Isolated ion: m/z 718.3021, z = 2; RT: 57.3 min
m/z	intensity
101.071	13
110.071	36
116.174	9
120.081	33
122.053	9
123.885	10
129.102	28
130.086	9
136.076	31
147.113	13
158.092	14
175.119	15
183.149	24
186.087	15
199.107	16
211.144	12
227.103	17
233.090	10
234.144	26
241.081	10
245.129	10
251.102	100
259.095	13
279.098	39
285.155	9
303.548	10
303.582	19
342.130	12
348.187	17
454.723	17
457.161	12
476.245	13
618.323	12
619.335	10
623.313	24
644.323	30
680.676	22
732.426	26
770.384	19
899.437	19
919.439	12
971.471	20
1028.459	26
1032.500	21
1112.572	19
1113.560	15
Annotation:
251.10 → a2
279.10 → b2
120.08 → immonium F
136.08 → immonium Y
129.10 → y1-H2O
234.14 → y2
1028.46 → y8
623.31 → y5
899.44 → y7
770.38 → y6
348.19 → y3
147.11 → y1
476.25 → y4
101.07 → immonium Q
130.09 → y1-NH3
Likeliest peptide: DYEEEFFQNSK (confidence 0.99)
Modified residues: none; Chemical formula: C64H86N14O24; Monoisotopic mass: 1434.5939 Da; Precursor error: -3.0 ppm; Share of listed intensity explained: 46%; Backbone bonds with an ion: 9 of 10; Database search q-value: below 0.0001; From protein: Dynamin-like GTPase OPA1, mitochondrial (OPA1, A0A3Q1LJL3); Position in protein: 588-598; Protein's organism: Bos taurus

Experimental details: The sample is from Bos taurus. Proteolytic enzyme: trypsin. Run on Q Exactive HF.